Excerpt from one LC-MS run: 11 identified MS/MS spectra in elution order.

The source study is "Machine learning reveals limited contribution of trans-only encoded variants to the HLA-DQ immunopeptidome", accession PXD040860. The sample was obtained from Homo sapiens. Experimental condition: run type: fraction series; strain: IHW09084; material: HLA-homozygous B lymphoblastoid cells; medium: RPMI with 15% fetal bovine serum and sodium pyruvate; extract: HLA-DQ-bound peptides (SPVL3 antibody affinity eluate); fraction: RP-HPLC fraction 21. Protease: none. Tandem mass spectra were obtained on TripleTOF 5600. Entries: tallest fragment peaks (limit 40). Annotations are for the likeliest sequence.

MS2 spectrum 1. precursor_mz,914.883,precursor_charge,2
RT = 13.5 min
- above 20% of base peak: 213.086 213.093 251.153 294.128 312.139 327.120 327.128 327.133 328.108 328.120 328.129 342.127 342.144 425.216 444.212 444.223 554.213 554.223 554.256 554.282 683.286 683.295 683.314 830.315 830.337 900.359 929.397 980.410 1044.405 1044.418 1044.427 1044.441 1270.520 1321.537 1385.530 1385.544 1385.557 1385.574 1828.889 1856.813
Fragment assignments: b9 at 1044.43; y4 at 444.21; b6 at 683.30; b7 at 830.34; b12 at 1385.56; b4 at 425.22; b8 at 929.40; y8 at 900.36; internal DPE at 342.13; internal PDN at 327.13; internal PEDPD at 554.21; b5 at 554.26; b11 at 1270.52
Call: SSHLEEM(+15.99)VDPEDPDNV
Posterior probability: 0.99
Elemental formula: C74H113N19O33S
Cleavages seen: 8 of 15
From protein: Interferon alpha/beta receptor 2 (IFNAR2, P48551)
Protein positions: 450-465
Protein's organism: Homo sapiens

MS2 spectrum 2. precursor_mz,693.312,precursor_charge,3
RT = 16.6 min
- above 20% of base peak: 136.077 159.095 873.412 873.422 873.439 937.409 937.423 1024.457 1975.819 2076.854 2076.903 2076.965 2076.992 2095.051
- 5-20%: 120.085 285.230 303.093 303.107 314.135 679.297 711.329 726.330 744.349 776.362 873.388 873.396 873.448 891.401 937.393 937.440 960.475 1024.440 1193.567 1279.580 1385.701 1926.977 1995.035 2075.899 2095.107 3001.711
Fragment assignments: y8 at 937.42; imm. Y at 136.08; y8-CH4SO at 873.42; y9 at 1024.46; y6 at 711.33; b7 at 744.35; internal PES at 314.14; b8-H2O at 873.40; b8 at 891.40; b7-H2O at 726.33
Call: TPESSLEFYSPEACRSM(+15.99)K
Posterior probability: 0.90
Elemental formula: C88H136N22O32S2
Cleavages seen: 5 of 17
From protein: Scavenger receptor class B member 1 (SCARB1, Q8WTV0)
Protein positions: 267-284
Protein's organism: Homo sapiens

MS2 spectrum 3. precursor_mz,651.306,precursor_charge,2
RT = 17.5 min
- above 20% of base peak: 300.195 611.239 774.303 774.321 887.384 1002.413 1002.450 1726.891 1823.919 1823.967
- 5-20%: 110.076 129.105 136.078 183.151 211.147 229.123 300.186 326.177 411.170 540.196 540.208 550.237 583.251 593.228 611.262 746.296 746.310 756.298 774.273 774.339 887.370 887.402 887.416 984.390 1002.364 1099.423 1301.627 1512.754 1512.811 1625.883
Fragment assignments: b9 at 1002.41; b7 at 774.30; b6 at 611.24; y3 at 300.20; b8 at 887.38; b10++ at 550.24; imm. Y at 136.08; a7 at 746.31; b5 at 540.21; b6-H2O at 593.23; b7-H2O at 756.30; b9-H2O at 984.39
Call: HGSEEAYIDPIA
Posterior probability: 0.99
Elemental formula: C57H84N14O21
Cleavages seen: 6 of 11
From protein: Linker for activation of T-cells family member 2 (LAT2, Q9GZY6)
Protein positions: 104-115
Protein's organism: Homo sapiens

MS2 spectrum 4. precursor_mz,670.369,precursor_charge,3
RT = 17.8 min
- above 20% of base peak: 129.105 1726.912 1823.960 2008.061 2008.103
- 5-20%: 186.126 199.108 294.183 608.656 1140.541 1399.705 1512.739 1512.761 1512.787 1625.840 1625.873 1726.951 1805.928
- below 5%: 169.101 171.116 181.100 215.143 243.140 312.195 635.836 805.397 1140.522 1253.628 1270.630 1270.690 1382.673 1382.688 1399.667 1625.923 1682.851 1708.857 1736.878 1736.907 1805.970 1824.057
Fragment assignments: y15 at 1823.96; y14 at 1726.91; y12 at 1512.79; y13 at 1625.87; y11 at 1399.71; b2 at 186.13; internal PT at 199.11; y9-NH3 at 1140.54; internal PTI-H2O at 294.18; y15-H2O at 1805.97; y10++ at 635.84; y10-NH3 at 1253.63; y10 at 1270.63; internal PTI at 312.20; y11-NH3 at 1382.67; internal PT-H2O at 181.10; y6-NH3 at 805.40
Call: GKPTIIEITAYNRRTFE
Posterior probability: 0.90
Elemental formula: C90H145N25O27
Cleavages seen: 6 of 16
From protein: Epsilon-sarcoglycan (SGCE, O43556)
Protein positions: 124-140
Protein's organism: Homo sapiens

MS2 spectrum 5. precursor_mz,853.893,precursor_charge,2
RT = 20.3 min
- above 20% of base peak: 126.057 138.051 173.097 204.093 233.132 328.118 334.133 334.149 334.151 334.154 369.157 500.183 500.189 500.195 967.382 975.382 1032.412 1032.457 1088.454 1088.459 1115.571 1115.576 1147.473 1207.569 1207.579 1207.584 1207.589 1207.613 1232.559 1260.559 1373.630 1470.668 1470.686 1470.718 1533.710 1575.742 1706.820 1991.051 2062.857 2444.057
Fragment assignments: y5 at 500.20; y10 at 1147.47; y11 at 1260.56; y9 at 1032.46; b3 at 334.15; y12 at 1373.63; b10 at 1207.58
Call: SVM(+15.99)IIDNRDFPDDPG
Posterior probability: 0.90
Elemental formula: C72H111N19O27S
Cleavages seen: 5 of 14
From protein: N-acetylglucosaminyl-phosphatidylinositol de-N-acetylase (PIGL, Q9Y2B2)
Protein positions: 105-119
Protein's organism: Homo sapiens

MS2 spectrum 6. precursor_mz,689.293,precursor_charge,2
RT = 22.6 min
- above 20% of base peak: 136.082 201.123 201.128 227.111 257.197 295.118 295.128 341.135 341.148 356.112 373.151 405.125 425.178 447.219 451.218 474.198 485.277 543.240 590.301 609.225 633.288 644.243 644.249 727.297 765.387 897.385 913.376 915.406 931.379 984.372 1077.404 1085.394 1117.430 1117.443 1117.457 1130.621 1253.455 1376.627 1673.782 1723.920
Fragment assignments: b10 at 1117.44; b7-H2O at 727.30; b8-H2O at 913.38; b8 at 931.38; b6 at 644.25; y5 at 633.29
Call: SDPENTTWADIE
Posterior probability: 0.90
Elemental formula: C58H84N14O25
Cleavages seen: 4 of 11
From protein: Next to BRCA1 gene 1 protein (NBR1, Q14596)
Protein positions: 21-32
Protein's organism: Homo sapiens

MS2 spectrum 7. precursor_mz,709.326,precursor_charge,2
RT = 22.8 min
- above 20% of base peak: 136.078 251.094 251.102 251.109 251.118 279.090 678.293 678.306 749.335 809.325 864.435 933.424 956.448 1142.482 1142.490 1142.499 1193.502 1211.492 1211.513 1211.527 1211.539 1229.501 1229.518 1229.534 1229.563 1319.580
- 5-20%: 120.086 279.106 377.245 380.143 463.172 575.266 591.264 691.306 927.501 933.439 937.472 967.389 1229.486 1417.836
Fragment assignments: a2 at 251.10; b11 at 1229.53; b11-H2O at 1211.53; imm. Y at 136.08; b8 at 956.45; b10 at 1142.50; b3 at 380.14; y9 at 937.47
Call: DYTTAKEFADSLG
Posterior probability: 0.90
Elemental formula: C62H92N14O24
Cleavages seen: 5 of 12
From protein: Ras-related protein Rab-1A (RAB1A, P62820)
Protein positions: 135-147
Protein's organism: Homo sapiens

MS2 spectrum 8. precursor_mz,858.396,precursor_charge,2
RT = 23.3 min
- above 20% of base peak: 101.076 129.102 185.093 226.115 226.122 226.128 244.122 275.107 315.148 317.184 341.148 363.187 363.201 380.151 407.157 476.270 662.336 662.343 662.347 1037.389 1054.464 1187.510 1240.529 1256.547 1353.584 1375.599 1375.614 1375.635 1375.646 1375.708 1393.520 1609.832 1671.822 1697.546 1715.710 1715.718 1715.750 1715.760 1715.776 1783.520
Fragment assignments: y11 at 1375.64; parent at 1715.78; b11 at 1353.58; a2 at 185.09; b3 at 341.15; y5 at 662.35; y4 at 476.27; y3 at 363.19; b9-NH3 at 1037.39; b4-H2O at 380.15; b10 at 1240.53
Call: DPQGNNNWQWIDKT
Posterior probability: 0.90
Elemental formula: C75H106N22O25
Cleavages seen: 4 of 13
From protein: C-type lectin domain family 6 member A (CLEC6A, Q6EIG7)
Protein positions: 142-155
Protein's organism: Homo sapiens

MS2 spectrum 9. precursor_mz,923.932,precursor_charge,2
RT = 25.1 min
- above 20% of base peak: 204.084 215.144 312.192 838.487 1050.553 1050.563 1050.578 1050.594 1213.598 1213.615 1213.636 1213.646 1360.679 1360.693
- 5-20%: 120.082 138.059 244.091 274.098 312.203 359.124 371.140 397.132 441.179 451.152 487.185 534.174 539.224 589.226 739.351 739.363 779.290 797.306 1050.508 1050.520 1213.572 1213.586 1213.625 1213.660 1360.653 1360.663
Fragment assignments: y9 at 1050.55; y11 at 1360.69; y7 at 838.49; y3 at 312.19; b3 at 244.09; b8 at 797.31; y10 at 1213.63; b6 at 487.19; b8-H2O at 779.29; b4 at 359.12; imm. F at 120.08
Call: DGADGAFYPDEIQRPPV
Posterior probability: 0.90
Elemental formula: C82H119N21O28
Cleavages seen: 7 of 16
From protein: Tax1-binding protein 1 (TAX1BP1, Q86VP1)
Protein positions: 646-662
Protein's organism: Homo sapiens

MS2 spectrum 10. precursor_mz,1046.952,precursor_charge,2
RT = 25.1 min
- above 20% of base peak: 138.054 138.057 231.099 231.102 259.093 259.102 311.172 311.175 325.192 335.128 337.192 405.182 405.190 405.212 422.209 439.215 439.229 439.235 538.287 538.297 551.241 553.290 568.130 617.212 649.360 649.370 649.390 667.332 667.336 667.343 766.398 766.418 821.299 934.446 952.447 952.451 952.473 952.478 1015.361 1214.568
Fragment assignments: b5 at 538.30; y2-H2O at 259.09; b4 at 439.23; b9 at 952.47; b4-NH3 at 422.21; b6 at 667.34; b7 at 766.42; b11 at 1214.57; b3 at 311.17
Call: NPVQVEVGEFDDGAEETEE
Posterior probability: 0.90
Elemental formula: C87H129N21O39
Cleavages seen: 7 of 18
From protein: SPARC (SPARC, P09486)
Protein positions: 46-64
Protein's organism: Homo sapiens

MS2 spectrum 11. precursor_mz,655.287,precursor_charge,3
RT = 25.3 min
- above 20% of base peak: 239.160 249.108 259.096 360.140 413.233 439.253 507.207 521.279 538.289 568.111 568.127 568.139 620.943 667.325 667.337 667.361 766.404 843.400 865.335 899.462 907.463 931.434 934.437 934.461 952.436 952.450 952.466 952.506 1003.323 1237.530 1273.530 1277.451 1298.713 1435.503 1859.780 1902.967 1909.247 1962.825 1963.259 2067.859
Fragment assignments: b7 at 766.40; b9 at 952.47; b6 at 667.34; y2 at 249.11; b5 at 538.29; b9-H2O at 934.46; y3-H2O at 360.14
Call: NPVQVEVGEFDDGAEETE
Posterior probability: 0.90
Elemental formula: C82H122N20O36
Cleavages seen: 5 of 17
From protein: SPARC (SPARC, P09486)
Protein positions: 46-63
Protein's organism: Homo sapiens